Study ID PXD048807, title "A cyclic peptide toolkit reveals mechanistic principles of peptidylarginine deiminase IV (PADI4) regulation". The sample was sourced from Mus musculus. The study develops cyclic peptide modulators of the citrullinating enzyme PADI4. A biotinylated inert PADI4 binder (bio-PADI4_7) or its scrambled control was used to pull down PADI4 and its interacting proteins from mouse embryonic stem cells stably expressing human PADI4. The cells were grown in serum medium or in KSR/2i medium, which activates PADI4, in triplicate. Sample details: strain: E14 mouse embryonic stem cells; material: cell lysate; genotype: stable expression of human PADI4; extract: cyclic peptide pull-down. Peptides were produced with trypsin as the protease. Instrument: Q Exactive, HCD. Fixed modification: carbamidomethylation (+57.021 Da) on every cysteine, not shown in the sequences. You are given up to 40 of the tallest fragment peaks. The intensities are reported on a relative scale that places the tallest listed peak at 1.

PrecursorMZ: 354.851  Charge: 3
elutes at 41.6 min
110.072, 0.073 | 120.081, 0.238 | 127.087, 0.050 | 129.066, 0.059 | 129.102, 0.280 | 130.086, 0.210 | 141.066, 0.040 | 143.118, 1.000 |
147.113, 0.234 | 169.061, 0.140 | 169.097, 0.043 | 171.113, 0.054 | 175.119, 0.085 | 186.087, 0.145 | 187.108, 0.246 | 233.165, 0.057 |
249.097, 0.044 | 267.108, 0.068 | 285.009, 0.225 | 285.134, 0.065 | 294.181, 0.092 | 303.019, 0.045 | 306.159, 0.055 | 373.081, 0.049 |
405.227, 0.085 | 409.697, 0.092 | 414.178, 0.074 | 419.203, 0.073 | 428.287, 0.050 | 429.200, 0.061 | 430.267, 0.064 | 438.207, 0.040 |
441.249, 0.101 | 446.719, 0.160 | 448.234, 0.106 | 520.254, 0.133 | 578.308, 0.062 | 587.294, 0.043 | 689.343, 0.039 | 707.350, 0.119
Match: GIGQEHFFK [almost certain]
PTMs: none
Monoisotopic mass: 1061.5294 Da
Bond coverage: 6 of 8
Protein match: A-kinase anchor protein 8 (Akap8, Q9DBR0)
Species: Mus musculus
Neutral mass: 1061.531 Da
Residues whose order the peaks leave open: G1-I2, G3-Q4
Assignments:
110.072 → imm H
120.081 → imm F
129.102 → y1-H2O
130.086 → y1-NH3
143.118 → a2
147.113 → y1
171.113 → b2
186.087 → internal-GQ
249.097 → internal-EH-H2O
267.108 → internal-EH
285.134 → internal-HF
294.181 → y2
409.697 → y6-NH3²⁺
414.178 → internal-EHF
438.207 → y7-NH3²⁺
441.249 → y3
446.719 → y7²⁺
578.308 → y4
689.343 → y5-H2O
707.350 → y5